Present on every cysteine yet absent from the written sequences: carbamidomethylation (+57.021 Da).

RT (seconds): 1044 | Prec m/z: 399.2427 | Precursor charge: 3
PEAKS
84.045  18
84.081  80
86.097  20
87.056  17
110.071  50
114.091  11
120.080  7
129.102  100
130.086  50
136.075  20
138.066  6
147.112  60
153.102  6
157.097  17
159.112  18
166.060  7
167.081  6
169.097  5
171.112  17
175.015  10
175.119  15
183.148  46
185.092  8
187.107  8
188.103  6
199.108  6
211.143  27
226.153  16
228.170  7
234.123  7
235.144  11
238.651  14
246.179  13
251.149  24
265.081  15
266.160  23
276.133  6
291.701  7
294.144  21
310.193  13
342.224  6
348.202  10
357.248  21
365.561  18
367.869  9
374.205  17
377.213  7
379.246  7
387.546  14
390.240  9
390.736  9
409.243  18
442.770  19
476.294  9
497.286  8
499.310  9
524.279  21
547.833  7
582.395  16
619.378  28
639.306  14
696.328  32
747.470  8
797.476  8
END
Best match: TPLHKPIYVK
Match confidence: 99%
Mods: none | Calculated monoisotopic mass: 1194.7125 Da | Precursor mass error: -5.2 ppm | Backbone bonds with an ion: 8 of 9 | Protein: DNA gyrase subunit B (gyrB, A0A0K2G792) | Location: 244-253 | Protein's organism: Nitrospira moscoviensis | Order not shown by the fragments: P6-I7
Ion assignments:
ion	m/z
y1-H2O	129.102
K-NH3 immonium	84.081
y1	147.112
H immonium	110.071
y1-NH3	130.086
y5	619.378
L/I immonium	86.097
Y immonium	136.075
y7²⁺	442.770
y3	409.243
y9³⁺	365.561
internal PIY	374.205
a2	171.112
y2	246.179
y5²⁺	310.193
internal PLH	348.202
internal PLHK	476.294
y8²⁺	499.310
y6	747.470
internal LHK	379.246
y9²⁺	547.833
y2-H2O	228.170
b2	199.108

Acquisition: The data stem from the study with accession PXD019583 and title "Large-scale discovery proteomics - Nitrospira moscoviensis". The sample was prepared from Nitrospira moscoviensis. Recorded for this sample: run type: fraction series; strain: M-1; genome: NZ_CP011801.1; material: cells; medium: NOB mineral salts medium with nitrite; setting: membrane bioreactor, steady state; extract: soluble protein fraction, high pH reversed-phase fractionated; fraction: high pH fraction 8. Digestion protease: trypsin. Run on Q Exactive.